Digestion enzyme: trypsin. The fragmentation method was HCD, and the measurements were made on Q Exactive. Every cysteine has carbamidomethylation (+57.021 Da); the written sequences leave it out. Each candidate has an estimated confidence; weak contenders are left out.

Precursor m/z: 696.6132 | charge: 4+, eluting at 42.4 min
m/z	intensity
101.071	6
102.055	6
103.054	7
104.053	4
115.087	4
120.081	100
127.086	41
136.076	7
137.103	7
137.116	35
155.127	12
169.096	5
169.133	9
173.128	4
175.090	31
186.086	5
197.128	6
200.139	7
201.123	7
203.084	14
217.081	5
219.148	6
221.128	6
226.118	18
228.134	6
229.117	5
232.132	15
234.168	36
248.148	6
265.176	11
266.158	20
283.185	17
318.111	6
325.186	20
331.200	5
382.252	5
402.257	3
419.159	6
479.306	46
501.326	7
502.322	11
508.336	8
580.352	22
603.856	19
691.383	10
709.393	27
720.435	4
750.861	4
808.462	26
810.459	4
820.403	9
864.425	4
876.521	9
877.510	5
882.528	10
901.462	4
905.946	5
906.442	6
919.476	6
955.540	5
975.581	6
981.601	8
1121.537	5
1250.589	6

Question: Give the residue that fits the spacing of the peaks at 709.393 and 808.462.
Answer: The gap equals 99.069 and corresponds to valine (V), which has a residue mass of 99.068.

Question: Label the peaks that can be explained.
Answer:
* 155.127 = y1 +K[+8.0142]
* 283.185 = y2 +Q
* 382.252 = y3 +V
* 479.306 = y4 +P
* 580.352 = y5 +T
* 709.393 = y6 +E
* 808.462 = y7 +V
* 955.540 = y8 +F
* 203.084 = b2 +AM
* 318.111 = b3 +D
* 419.159 = b4 +T
* 820.403 = b8
* 919.476 = b9 +V
* 1121.537 = b11 +SD
* 1250.589 = b12 +E
* 750.861 = b14^2+ +K[+8.0142]N
* 864.425 = b16^2+ +IN
* 137.116 = y1-18
* 265.176 = y2-18
* 266.158 = y2-17
* 691.383 = y6-18
* 901.462 = b9-18
* 905.946 = b17-18^2+
* 906.442 = b17-17^2+
* 175.090 = a2
* 169.096 = int(PA)
* 169.133 = int(PV-28)
* 197.128 = int(PV)
* 200.139 = int(NI-28)
* 201.123 = int(VE-28)
* 217.081 = int(DT)
* 228.134 = int(NI)
* 229.117 = int(VE)
* 234.168 = int(PK[+8.0142])
* 325.186 = int(PVQ)
* 402.257 = int(PK[+8.0142]PA)
* 501.326 = int(PK[+8.0142]PAV)
* 101.071 = immonium Q
* 102.055 = immonium E
* 104.053 = immonium M
* 120.081 = immonium F

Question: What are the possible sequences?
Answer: {"AMDTPK[+8.0142]PAVSDEK[+8.0142]NINTFVETPVQK[+8.0142]": "near certain"}

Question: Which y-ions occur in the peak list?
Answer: y1, y2, y3, y4, y5, y6, y7 and y8.

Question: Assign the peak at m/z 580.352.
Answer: The m/z 580.352 peak is y5, meaning the last 5 residues (TPVQK), charge 1+.

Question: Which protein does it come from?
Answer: Proliferation marker protein Ki-67 (MKI67, P46013), residues 2386 to 2410.